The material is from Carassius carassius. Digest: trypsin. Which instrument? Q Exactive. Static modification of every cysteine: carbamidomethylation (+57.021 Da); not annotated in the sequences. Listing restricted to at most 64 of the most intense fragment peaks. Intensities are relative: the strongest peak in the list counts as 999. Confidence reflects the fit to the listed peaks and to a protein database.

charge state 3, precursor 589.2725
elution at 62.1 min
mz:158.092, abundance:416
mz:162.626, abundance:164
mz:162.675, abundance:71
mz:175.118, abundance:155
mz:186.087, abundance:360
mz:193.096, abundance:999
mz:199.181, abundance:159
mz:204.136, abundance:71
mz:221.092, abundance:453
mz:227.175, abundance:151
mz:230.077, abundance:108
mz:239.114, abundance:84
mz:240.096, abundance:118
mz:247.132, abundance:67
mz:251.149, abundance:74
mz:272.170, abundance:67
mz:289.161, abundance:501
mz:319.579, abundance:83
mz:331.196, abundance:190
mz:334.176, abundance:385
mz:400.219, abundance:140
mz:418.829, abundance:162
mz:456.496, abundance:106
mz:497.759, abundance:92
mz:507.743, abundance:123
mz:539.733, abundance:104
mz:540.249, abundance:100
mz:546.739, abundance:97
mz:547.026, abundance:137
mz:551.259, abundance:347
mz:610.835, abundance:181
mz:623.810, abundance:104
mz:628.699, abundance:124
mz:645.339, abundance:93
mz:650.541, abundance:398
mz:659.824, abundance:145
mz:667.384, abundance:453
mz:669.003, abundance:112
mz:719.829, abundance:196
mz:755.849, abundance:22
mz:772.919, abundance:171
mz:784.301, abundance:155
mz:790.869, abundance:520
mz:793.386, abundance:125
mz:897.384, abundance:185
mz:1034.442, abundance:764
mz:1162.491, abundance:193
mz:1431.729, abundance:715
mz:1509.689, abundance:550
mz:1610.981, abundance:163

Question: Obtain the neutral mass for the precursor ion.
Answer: The m/z less the proton mass (1.00728), all multiplied by 3, is 1764.796 Da.

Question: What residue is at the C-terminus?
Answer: The residue is arginine (R).

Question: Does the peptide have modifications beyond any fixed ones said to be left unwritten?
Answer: No, none.

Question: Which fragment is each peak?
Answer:
175.12  y1
289.16  y2
784.30  y6
897.38  y7
1034.44  y8
1162.49  y9
719.83  y11^2+
1509.69  y12
790.87  y13^2+
551.26  y14^3+
186.09  b2
239.11  b3-H2O
240.10  b3-NH3
158.09  a2

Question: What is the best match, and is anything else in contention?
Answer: NAAAYIQHLCYGDNR
Certainty: 99%